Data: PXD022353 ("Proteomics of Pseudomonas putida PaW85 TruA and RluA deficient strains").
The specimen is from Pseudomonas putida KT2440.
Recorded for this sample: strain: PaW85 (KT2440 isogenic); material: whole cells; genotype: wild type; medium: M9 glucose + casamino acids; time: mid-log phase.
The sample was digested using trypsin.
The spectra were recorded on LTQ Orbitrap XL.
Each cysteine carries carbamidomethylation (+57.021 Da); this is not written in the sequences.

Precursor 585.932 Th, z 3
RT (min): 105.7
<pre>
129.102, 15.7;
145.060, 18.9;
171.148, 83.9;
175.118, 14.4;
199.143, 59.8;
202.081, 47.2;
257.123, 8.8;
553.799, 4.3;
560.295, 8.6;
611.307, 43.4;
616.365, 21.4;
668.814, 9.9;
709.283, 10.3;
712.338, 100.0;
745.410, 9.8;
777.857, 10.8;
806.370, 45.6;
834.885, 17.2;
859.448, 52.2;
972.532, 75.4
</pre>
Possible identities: {"SGGMSDDRYQVWQAR": "99%"}
PTMs: none | Elemental formula: C73H110N24O25S | Bonds covered: 9 of 14 | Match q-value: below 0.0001 | Protein's organism: Pseudomonas putida | Precursor neutral mass: 1754.774 Da | Order not shown by the fragments: R8-V11, W12-A14
Peak assignments: 145.060 is b_2, 175.118 is y_1, 202.081 is b_3, 553.799 is y_8(2+), 560.295 is y_4, 611.307 is y_9(2+), 668.814 is y_10(2+), 712.338 is y_11(2+), 777.857 is y_12(2+), 806.370 is y_13(2+), 834.885 is y_14(2+)